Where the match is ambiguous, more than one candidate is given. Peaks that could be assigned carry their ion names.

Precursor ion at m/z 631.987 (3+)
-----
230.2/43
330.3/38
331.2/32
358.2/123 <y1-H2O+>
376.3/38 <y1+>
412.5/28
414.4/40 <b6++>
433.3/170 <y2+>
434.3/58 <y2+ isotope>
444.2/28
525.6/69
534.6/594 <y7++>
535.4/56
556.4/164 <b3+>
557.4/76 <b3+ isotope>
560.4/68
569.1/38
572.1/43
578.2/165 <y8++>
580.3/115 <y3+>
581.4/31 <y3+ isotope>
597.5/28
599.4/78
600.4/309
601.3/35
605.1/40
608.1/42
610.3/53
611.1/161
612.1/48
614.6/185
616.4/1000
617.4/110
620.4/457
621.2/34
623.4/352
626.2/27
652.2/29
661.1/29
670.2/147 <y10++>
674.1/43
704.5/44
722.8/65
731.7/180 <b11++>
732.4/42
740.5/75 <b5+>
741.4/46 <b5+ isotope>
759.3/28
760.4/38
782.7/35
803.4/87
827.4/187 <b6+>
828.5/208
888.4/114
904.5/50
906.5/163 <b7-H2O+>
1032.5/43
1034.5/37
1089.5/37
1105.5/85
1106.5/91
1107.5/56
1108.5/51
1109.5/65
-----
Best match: [TMT6plex]-TPQPSSPM[Oxidation]DQM[Oxidation]GK[TMT6plex] (near certain)
PTMs: a TMT 6/10/11-plex tag on the N-terminus, oxidation on M8, oxidation on M11 and a TMT 6/10/11-plex tag on K13 | Formula: C73[13C]8H134N18[15N]2O27S2 | Calculated mass: 1892.9378 Da | Intensity explained: 34% | Bonds covered: 6 of 12 | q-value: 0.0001 | Source protein: AT-rich interactive domain-containing protein 1A (ARID1A, O14497) | Position in protein: 377-389 | Protein's organism: Homo sapiens | Order not fixed by the main ion series: T1-Q3, P4-S5, P7-Q10

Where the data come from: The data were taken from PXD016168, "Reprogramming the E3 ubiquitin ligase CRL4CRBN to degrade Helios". Sample from Homo sapiens. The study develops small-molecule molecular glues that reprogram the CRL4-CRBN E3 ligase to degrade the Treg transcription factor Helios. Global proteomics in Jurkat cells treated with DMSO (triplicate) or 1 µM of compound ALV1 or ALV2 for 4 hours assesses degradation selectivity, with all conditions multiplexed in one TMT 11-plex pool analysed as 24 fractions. Conditions of this sample: run type: fraction series; strain: Jurkat; material: cells; health: T-cell acute lymphoblastic leukemia cell line; time: 4 hours; tmt channels: vehicle (DMSO) x3, ALV1 1 µM, ALV2 1 µM; fraction: 10. The sample was digested using trypsin. Acquisition details: instrument Orbitrap Fusion Lumos, fragmentation CID. Fragment tolerance: 0.5 m/z.